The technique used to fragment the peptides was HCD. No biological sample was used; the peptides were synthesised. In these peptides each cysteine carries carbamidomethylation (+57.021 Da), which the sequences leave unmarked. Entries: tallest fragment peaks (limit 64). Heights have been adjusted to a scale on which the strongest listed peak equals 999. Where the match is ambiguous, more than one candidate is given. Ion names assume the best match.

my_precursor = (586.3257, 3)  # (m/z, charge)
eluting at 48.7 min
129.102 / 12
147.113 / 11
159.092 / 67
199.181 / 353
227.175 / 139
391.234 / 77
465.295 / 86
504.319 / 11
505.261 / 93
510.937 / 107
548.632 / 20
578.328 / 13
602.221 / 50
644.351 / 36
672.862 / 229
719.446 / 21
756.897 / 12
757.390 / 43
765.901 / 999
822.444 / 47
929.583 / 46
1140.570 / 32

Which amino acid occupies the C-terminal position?
It is lysine (K).

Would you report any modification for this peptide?
The answer is no.

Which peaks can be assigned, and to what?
{"y1": 147.113, "y3": 391.234, "y4": 504.319, "y6": 719.446, "y8": 929.583, "y8(2+)": 465.295, "y11(2+)": 644.351, "y12(2+)": 672.862, "y13(2+)": 765.901, "y13(3+)": 510.937, "y14(2+)": 822.444, "y14(3+)": 548.632, "b2": 227.175, "y1-H2O": 129.102, "y10-NH3(2+)": 578.328, "y13-H2O(2+)": 756.897, "y13-NH3(2+)": 757.390, "a2": 199.181, "immonium W": 159.092}

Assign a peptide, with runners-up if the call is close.
LIWGDQDPLSKIPFK
Confidence in the match: very strong, 99%